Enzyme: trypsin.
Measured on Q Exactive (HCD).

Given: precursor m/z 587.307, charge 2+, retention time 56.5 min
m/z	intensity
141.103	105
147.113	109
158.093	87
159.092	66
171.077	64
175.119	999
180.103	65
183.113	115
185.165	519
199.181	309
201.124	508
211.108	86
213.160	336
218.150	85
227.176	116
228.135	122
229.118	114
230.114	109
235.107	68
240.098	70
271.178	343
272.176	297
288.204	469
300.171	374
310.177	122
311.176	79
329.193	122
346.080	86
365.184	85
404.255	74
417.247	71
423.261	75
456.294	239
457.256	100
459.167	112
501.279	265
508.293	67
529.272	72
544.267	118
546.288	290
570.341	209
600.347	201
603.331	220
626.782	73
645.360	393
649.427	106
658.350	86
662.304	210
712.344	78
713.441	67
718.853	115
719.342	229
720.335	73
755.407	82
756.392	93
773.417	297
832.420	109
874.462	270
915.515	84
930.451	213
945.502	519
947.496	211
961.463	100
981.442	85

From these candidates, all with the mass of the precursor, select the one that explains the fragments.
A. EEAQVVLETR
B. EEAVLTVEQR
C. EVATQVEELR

EVATQVEELR, labeled C.

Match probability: 99%
Assigned peaks: y1-17 at 158.09, y1 at 175.12, a2 at 201.12, b2-18 at 211.11, internal QV at 228.14, b2 at 229.12, internal TQ at 230.11, y2-17 at 271.18, y2 at 288.20, y3 at 417.25, y4 at 546.29, y5 at 645.36, y6-18 at 755.41, y6-17 at 756.39, y6 at 773.42, y7 at 874.46, y8 at 945.50